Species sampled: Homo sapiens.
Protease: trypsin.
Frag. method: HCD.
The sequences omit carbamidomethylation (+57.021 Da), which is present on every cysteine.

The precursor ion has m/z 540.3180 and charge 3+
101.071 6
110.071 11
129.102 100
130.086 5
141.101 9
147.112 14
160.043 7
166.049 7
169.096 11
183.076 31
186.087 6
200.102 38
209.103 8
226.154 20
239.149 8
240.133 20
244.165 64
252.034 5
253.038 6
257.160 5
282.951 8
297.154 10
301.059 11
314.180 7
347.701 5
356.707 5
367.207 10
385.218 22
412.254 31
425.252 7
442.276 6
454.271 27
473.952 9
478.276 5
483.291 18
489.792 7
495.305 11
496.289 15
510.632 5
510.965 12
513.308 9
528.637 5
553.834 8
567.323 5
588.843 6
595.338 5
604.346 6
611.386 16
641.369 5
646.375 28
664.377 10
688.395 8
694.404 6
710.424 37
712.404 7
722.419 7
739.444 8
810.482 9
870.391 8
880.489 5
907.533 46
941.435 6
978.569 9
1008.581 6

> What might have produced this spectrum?
AQKGQKAPAQKAPAPK
Certainty: 99%
Alternative assignments: none found

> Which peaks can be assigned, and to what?
y1-H2O+ at 129.102, y2+ at 244.165, y9+ at 907.533, b2+ at 200.102, y14++ at 710.424, b2-NH3+ at 183.076, y4+ at 412.254, y13++ at 646.375, y9++ at 454.271, b4+ at 385.218, y2-H2O+ at 226.154, internal APA at 240.133, y5+ at 483.291, y6+ at 611.386, internal PAQKA at 496.289, y1+ at 147.112, internal AP at 169.096, internal PAQ at 297.154, b4-H2O+ at 367.207, y8+ at 810.482, internal AP-CO at 141.101, y10+ at 978.569, y14+++ at 473.952, y11++ at 553.834, y7+ at 739.444, b14++ at 688.395, y7-NH3+ at 722.419, internal QKG at 314.180, internal QKAP at 425.252, y10++ at 489.792, b7+ at 712.404, internal KGQK at 442.276, imm(Q) at 101.071, b7-H2O+ at 694.404, internal GQ at 186.087, b12++ at 604.346, internal QK at 257.160, y1-NH3+ at 130.086, b7++ at 356.707, b12-H2O++ at 595.338, b9+ at 880.489, b6+ at 641.369, b7-H2O++ at 347.701